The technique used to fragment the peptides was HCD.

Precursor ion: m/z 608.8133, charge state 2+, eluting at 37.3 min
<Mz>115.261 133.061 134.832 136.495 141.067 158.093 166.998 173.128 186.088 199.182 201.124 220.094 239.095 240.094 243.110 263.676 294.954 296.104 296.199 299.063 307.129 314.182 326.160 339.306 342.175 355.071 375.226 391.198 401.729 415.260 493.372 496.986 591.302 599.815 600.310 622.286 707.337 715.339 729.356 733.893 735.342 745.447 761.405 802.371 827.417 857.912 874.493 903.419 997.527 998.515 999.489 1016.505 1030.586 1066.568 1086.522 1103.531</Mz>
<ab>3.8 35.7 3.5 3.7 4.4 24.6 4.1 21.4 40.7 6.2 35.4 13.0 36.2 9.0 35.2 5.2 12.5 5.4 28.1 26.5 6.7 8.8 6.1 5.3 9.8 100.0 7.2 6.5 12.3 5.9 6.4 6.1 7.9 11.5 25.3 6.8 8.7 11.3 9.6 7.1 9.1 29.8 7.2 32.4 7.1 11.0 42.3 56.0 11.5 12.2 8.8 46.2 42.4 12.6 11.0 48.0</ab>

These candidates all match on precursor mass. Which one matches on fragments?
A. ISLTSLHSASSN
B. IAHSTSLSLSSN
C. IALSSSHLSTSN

The answer is A, ISLTSLHSASSN. Ion types: b and y; matched: 11 for A, 5 for B and 4 for C.

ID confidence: 99%
Labelled peaks: 133.061 [y1] | 220.094 [y2] | 307.129 [y3] | 715.339 [y7] | 802.371 [y8] | 903.419 [y9] | 1016.505 [y10] | 1103.531 [y11] | 201.124 [b2] | 415.260 [b4] | 997.527 [b10] | 296.199 [b3-H2O] | 173.128 [a2]